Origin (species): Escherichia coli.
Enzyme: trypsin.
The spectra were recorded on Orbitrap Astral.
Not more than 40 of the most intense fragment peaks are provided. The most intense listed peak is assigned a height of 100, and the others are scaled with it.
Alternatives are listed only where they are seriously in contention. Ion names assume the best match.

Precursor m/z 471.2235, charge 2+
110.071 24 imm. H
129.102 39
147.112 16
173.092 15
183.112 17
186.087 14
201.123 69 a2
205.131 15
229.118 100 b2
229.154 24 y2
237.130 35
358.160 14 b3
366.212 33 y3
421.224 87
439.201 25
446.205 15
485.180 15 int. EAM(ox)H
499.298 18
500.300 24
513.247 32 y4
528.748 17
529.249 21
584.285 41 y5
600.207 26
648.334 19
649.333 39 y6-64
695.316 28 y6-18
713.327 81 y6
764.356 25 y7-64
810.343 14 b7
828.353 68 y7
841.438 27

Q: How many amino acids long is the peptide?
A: 8 residues long.

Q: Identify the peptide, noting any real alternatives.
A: LDEAM(ox)HPL (almost certain, 99%)

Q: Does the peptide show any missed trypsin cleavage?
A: None present.

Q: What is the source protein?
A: Protein-methionine-sulfoxide reductase catalytic subunit MsrP (msrP, Q8XB74), residues 210 to 217.

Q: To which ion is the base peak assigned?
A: The peak at m/z 229.118 is assigned to b2, which represents the first 2 residues (LD), charge 1+.

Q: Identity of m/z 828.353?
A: You are looking at y7 at m/z 828.353, which corresponds to the last 7 residues (DEAMHPL), charge 1+.